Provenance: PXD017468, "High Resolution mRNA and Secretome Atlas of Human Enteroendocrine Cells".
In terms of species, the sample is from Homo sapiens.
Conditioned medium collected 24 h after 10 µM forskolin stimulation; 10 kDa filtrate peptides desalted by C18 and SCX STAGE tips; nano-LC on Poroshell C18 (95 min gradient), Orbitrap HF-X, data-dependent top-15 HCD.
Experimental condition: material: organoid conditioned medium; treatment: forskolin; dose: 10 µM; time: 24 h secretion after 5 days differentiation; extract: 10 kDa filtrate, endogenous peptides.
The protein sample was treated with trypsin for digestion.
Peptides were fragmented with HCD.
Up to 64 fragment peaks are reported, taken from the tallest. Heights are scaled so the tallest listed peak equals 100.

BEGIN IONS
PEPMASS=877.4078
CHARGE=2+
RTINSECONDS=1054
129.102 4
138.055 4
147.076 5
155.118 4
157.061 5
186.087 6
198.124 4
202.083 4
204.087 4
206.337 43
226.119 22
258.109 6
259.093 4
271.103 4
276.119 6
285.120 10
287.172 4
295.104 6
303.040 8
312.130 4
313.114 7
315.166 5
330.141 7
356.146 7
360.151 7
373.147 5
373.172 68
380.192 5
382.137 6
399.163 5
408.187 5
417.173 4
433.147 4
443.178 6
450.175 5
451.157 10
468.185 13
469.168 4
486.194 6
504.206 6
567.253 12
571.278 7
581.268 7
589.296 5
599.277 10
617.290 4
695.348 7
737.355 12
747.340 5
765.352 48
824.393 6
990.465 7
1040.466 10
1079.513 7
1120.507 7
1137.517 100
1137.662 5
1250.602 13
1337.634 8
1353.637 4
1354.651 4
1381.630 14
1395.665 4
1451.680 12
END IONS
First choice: SSQGGSLPSEEKGHPQE
Certainty: 99%
Also possible: none close
Modified residues: none; Formula: C71H112N22O30; Calculated monoisotopic mass: 1752.7915 Da; Mass error: +5.5 ppm; Matched intensity: 61%; Bonds covered: 11 of 16; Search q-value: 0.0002; Source protein: Secretogranin-1 (CHGB, P05060); Protein positions: 293-309; Taxon: Homo sapiens; Cleavage: one end was not made by the enzyme; Residues whose order the peaks leave open: S1-Q3, S9-E10, G13-H14, Q16-E17
Peaks accounted for:
m/z 147.076: a2
m/z 157.061: b2-H2O
m/z 186.087: int. QG
m/z 198.124: int. PQ-CO
m/z 202.083: int. GGS
m/z 226.119: int. PQ
m/z 258.109: y2-H2O
m/z 259.093: y2-NH3
m/z 276.119: y2
m/z 285.120: b3-H2O
m/z 315.166: int. EKG
m/z 330.141: int. SQGG
m/z 356.146: y3-NH3
m/z 360.151: b4
m/z 373.172: y3
m/z 399.163: b5-H2O
m/z 417.173: b5
m/z 443.178: int. PSEE
m/z 486.194: b6-H2O
m/z 504.206: b6
m/z 567.253: y5
m/z 589.296: a7
m/z 599.277: b7-H2O
m/z 617.290: b7
m/z 695.348: y6
m/z 824.393: y7
m/z 1040.466: y9
m/z 1137.517: y10
m/z 1250.602: y11
m/z 1337.634: y12
m/z 1353.637: a14
m/z 1354.651: a14 iso1
m/z 1381.630: b14
m/z 1451.680: y14